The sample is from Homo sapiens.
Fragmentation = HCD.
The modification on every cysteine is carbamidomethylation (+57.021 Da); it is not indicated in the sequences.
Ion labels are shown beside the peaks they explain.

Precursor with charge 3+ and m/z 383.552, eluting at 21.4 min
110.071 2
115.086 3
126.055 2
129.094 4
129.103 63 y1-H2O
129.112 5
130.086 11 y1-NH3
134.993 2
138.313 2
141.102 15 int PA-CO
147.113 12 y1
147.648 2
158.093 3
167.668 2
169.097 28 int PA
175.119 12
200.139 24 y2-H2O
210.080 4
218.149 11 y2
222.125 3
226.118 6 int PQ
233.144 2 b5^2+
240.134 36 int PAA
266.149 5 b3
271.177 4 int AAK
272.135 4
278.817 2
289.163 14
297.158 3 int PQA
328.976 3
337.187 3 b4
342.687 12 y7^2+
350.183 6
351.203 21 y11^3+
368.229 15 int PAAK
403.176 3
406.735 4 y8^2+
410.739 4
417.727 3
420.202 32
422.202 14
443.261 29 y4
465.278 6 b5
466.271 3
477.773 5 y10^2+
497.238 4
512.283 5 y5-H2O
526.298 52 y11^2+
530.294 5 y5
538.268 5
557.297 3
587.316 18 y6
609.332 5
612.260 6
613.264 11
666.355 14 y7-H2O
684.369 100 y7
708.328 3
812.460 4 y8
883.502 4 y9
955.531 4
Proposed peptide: PPAAKPGSPQAK
How sure: almost certain
Modified residues: none
Molecular formula: C51H85N15O15
Calculated mass: 1147.6350 Da
Intensity explained: 75%
Cleavages seen: 10 of 11
Source protein: Nuclear pore complex protein Nup214 (NUP214, P35658)
Location: 671-682
Taxon: Homo sapiens